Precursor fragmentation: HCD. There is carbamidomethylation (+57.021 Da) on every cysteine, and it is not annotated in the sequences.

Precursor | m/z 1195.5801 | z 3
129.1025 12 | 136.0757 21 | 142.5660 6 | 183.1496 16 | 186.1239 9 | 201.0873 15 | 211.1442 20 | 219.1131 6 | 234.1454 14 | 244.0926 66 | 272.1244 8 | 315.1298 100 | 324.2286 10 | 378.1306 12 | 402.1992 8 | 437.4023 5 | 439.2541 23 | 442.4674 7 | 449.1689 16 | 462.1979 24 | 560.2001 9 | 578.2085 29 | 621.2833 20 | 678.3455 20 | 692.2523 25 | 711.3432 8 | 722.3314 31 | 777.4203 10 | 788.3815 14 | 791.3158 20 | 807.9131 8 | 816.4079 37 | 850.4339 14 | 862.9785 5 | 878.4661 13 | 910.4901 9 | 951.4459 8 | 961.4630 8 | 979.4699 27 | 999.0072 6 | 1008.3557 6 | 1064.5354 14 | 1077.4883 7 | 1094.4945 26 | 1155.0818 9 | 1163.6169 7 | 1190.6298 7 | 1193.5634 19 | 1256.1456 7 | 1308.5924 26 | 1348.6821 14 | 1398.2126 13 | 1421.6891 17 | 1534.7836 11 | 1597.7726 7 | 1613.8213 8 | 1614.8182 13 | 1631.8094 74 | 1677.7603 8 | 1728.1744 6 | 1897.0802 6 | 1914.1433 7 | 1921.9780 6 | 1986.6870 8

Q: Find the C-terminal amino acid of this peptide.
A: Lysine [K].

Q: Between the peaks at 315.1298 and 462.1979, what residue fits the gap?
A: They sit 147.0681 apart, and that matches phenylalanine (F) (residue mass 147.0684).

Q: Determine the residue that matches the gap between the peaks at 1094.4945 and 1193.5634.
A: The peaks are 99.0689 apart, matching valine (V) with residue mass 99.0684.

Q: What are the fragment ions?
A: 234.1454 y2 +SK, 621.2833 y6, 722.3314 y7 +T, 850.4339 y8 +K, 979.4699 y9 +E, 1094.4945 y10 +D, 1193.5634 y11 +V, 1308.5924 y12 +D, 711.3432 y13(2+) +L, 1631.8094 y15 +PL, 816.4079 y15(2+), 1155.0818 y21(2+), 244.0926 b2 +(+43.01)-AE, 315.1298 b3 +A, 462.1979 b4 +F, 692.2523 b6 +DD, 791.3158 b7 +V, 1677.7603 b16, 129.1025 y1-H2O, 961.4630 y9-H2O, 183.1496 int(IP-CO), 186.1239 int(GK), 201.0873 int(EA), 211.1442 int(IP), 219.1131 int(AF), 324.2286 int(IPL), 378.1306 int(FDD), 402.1992 int(GKTD), 439.2541 int(PLLD), 449.1689 int(AFDD), 136.0757 Imm-Y

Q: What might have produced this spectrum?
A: (+43.01)-AEAFDDVVGETVGKTDYIPLLDVDEKTGNSESK, near certain

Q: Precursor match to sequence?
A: Compared with the calculated m/z (1195.5757), the error amounts to +3.7 ppm.

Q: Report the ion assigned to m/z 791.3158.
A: m/z 791.3158 is due to b7, that is, the first 7 residues (AEAFDDV), charge 1+.

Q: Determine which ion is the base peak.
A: Assignment for m/z 315.1298: b3, i.e. the first 3 residues (AEA), charge 1+.